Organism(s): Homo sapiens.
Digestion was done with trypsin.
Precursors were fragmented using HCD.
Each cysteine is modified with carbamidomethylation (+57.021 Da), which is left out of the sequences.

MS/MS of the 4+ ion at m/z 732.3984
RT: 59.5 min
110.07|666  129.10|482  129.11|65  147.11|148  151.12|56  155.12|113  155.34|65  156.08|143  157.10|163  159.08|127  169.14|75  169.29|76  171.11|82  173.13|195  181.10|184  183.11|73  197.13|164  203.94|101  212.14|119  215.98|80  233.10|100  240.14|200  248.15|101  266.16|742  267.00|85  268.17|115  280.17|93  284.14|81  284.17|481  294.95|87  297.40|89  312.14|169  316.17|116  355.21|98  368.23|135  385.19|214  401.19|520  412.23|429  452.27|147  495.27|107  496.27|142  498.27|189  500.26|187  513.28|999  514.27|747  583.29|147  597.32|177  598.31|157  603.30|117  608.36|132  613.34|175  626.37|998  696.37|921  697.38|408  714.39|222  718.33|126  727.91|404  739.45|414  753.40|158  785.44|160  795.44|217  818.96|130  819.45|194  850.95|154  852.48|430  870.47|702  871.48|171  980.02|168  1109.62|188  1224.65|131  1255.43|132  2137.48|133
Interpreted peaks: H immonium 110.07, y1-H2O 129.10, y1 147.11, int. VG 157.10, int. GT 159.08, a2 169.14, b2 197.13, int. TM 233.10, y2-H2O 266.16, b3-H2O 280.17, y2 284.17, int. MAL 316.17, y3 355.21, int. PTMA 401.19, y4 412.23, y5-H2O 495.27, b5 500.26, y5 513.28, int. PTMAL 514.27, y6-H2O 608.36, b6 613.34, y6 626.37, b7-H2O 696.37, b7 714.39, y13++ 727.91, y7 739.45, y14++ 785.44, b8-H2O 795.44, y15++ 850.95, b9-H2O 852.48, b9 870.47, b12-H2O 1109.62
Peptide: VPTMALTVGVGTVMDAREVM(+15.99)ILITGAHK
Certainty: 99%
PTMs: oxidation on M20
Elemental formula: C127H220N34O38S3
Error: +5.3 ppm
Intensity explained: 68%
Bonds covered: 15 of 27
Observed mass: 2925.564 Da
Order not shown by the fragments: V1-P2, T3-A5, V8-G9, V10-V13, A16-I21